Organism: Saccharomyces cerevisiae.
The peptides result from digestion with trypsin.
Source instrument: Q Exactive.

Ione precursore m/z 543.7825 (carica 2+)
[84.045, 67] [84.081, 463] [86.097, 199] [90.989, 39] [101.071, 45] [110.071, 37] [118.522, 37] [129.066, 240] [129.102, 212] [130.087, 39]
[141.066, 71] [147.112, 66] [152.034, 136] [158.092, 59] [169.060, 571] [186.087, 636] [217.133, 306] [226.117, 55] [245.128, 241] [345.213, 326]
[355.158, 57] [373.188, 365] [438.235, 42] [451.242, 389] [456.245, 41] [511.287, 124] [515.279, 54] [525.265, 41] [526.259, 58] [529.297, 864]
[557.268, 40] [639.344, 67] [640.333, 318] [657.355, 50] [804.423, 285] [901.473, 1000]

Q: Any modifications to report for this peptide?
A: No.

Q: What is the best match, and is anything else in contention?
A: GQPFQPSPTK
Certainty: secure, 99%

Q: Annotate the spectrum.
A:
immonium Q-NH3: 84.045
immonium K-NH3: 84.081
immonium Q: 101.071
y1-H2O: 129.102
y1-NH3: 130.087
y1: 147.112
a2: 158.092
b2-NH3: 169.060
b2: 186.087
internal-PF-CO: 217.133
internal-QP: 226.117
internal-PF: 245.128
y3: 345.213
internal-QPF: 373.188
y8++: 451.242
y5-H2O: 511.287
y5: 529.297
internal-PFQPS: 557.268
y6-H2O: 639.344
y6-NH3: 640.333
y6: 657.355
y7: 804.423
y8: 901.473

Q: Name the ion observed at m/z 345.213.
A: The ion observed at m/z 345.213 is y3. It represents the last 3 residues (PTK), charge 1+.

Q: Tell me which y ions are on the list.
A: y1, y3, y5, y6, y7 and y8.

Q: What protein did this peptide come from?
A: Protein ECM21 (ECM21, P38167), residues 27 to 36.

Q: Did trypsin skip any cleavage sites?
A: No.